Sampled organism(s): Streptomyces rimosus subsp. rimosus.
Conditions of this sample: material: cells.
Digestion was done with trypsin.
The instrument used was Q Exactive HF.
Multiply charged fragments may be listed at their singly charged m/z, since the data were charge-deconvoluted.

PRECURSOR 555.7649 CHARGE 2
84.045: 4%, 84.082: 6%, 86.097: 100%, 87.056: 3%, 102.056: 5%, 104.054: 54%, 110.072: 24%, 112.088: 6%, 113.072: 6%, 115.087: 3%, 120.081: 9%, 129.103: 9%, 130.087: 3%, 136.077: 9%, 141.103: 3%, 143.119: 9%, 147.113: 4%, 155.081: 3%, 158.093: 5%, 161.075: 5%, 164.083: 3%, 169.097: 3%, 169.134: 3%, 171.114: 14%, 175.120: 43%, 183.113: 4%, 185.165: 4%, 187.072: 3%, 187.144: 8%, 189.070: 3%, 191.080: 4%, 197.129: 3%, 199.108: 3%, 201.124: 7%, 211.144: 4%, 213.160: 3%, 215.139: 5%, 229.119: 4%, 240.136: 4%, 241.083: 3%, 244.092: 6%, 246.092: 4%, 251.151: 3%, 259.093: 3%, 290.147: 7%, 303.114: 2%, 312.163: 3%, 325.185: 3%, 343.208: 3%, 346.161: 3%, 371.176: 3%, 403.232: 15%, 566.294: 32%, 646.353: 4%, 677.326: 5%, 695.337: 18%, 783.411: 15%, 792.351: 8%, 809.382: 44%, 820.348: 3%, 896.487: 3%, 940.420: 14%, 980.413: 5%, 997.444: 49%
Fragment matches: 84.045 is immonium E-H2O | 86.097 is immonium L/I | 87.056 is immonium N | 102.056 is immonium E | 104.054 is immonium M | 112.088 is immonium R-NH3 | 136.077 is immonium Y | 143.119 is a2 | 158.093 is y1-NH3 | 161.075 is int. GM-CO | 171.114 is b2 | 175.120 is y1 | 189.070 is int. GM | 201.124 is int. LD-CO | 229.119 is int. LD | 244.092 is int. NE | 246.092 is int. MN | 290.147 is y2 | 303.114 is int. GMN | 403.232 is y3 | 566.294 is y4 | 677.326 is y5-H2O | 695.337 is y5 | 792.351 is y6-NH3 | 809.382 is y6 | 940.420 is y7 | 980.413 is y8-NH3 | 997.444 is y8
Putative IDs:
1) LGMNEYLDR	very strong
Error: -2.1 ppm
Matched intensity: 74%
Backbone bonds with an ion: 8 of 8
Species: Streptomyces rimosus
Order not shown by the fragments: none